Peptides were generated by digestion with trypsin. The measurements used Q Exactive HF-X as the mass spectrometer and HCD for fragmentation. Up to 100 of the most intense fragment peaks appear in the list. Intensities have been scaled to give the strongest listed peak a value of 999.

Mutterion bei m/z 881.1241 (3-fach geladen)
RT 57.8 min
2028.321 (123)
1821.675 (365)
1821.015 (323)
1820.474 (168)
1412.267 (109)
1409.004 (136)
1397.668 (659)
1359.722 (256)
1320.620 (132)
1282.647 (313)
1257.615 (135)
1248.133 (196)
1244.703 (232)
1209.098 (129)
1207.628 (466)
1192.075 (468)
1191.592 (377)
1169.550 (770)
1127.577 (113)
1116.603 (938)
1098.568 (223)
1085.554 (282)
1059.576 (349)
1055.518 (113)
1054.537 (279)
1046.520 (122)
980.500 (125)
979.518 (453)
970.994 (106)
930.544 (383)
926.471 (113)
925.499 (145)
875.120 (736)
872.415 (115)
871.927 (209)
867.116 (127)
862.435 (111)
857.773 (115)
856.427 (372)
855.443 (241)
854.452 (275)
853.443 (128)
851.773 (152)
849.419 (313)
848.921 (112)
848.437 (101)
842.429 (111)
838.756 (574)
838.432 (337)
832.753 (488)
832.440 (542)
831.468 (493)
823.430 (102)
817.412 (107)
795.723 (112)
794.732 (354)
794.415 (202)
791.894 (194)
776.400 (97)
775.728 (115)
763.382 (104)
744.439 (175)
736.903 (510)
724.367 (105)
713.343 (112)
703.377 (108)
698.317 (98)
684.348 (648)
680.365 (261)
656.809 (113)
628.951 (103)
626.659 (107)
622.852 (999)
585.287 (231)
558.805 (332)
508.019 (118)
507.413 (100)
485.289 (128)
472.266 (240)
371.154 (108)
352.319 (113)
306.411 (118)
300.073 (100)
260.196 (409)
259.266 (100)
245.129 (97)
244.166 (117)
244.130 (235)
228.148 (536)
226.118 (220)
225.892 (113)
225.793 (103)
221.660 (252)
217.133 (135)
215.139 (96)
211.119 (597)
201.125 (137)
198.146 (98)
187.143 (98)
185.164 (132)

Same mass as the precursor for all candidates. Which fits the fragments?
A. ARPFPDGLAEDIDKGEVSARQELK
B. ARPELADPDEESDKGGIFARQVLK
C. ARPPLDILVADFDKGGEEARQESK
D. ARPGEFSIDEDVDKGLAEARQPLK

Chosen: A (ARPFPDGLAEDIDKGEVSARQELK).

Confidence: very strong
Peak identities:
| m/z | ion |
|---|---|
| 622.852 | y11(2+) |
| 1116.603 | y10 |
| 1169.550 | b11 |
| 875.120 | precursor-18(3+) |
| 1397.668 | b13 |
| 684.348 | b6 |
| 211.119 | b2-17 |
| 228.148 | b2 |
| 736.903 | y13(2+) |
| 831.468 | y7 |
| 1207.628 | y22(2+) |
| 979.518 | y18(2+) |
| 260.196 | y2 |
| 930.544 | y8 |
| 1191.592 | b22(2+) |
| 856.427 | b16(2+) |
| 1059.576 | y9 |
| 558.805 | y10(2+) |
| 1282.647 | b12 |
| 1085.554 | y20(2+) |
| 1054.537 | b10 |
| 854.452 | b8 |
| 680.365 | y12(2+) |
| 1359.722 | y12 |
| 472.266 | b4 |
| 244.130 | internal DK |
| 1244.703 | y11 |
| 585.287 | b11(2+) |
| 794.415 | y14(2+) |
| 1248.133 | b23(2+) |
| 791.894 | b15(2+) |
| 744.439 | y6 |
| 925.499 | b9 |
| 217.133 | internal PF-28 |
| 970.994 | y18-17(2+) |
| 763.382 | b14(2+) |
| 245.129 | internal PF |